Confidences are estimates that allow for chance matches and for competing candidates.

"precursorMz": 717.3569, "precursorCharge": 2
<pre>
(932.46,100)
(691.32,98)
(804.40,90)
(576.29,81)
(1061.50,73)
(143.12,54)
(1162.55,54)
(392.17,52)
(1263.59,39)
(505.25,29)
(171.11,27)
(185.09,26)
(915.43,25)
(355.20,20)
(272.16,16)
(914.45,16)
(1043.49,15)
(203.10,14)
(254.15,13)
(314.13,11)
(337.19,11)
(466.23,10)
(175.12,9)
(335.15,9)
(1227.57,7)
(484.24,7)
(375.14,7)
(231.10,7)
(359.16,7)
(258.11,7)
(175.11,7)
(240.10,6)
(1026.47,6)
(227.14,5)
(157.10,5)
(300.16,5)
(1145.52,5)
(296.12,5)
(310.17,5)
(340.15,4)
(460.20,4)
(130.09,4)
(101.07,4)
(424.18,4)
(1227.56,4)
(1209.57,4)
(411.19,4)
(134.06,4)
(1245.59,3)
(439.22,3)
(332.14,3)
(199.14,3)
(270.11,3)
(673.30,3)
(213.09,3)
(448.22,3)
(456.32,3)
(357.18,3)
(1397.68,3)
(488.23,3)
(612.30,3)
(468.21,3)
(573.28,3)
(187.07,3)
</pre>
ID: GITTEQLDALGC(+57.02)R
Probability: 99%
Modified residues: carbamidomethylation on C12; Calculated monoisotopic mass: 1432.6980 Da; Precursor mass error: +0.8 ppm; Matched intensity: 90%; Cleavages seen: 11 of 12; Precursor neutral mass: 1432.699 Da
Explained peaks:
  101.07 Imm-Q
  143.12 a2
  171.11 b2
  175.11 internal TT-CO
  175.12 y1
  185.09 internal TT-H2O
  187.07 internal DA
  203.10 internal TT
  213.09 internal TE-H2O
  231.10 internal TE
  240.10 internal EQ-H2O
  254.15 b3-H2O
  258.11 internal EQ
  272.16 b3
  300.16 internal LDA
  314.13 internal TTE-H2O
  332.14 internal TTE
  335.15 y2
  355.20 b4-H2O
  357.18 internal QLD
  359.16 internal TEQ
  375.14 y3-NH3
  392.17 y3
  460.20 internal TTEQ
  484.24 b5-H2O
  488.23 y4-NH3
  505.25 y4
  576.29 y5
  612.30 b6-H2O
  673.30 y6-H2O
  691.32 y6
  804.40 y7
  914.45 y8-H2O
  915.43 y8-NH3
  932.46 y8
  1043.49 y9-H2O
  1061.50 y9
  1145.52 y10-NH3
  1162.55 y10
  1245.59 y11-H2O
  1263.59 y11

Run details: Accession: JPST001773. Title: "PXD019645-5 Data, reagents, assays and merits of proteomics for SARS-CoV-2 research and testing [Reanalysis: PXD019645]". Peptides were produced with trypsin as the protease. Acquired on Orbitrap Fusion Lumos.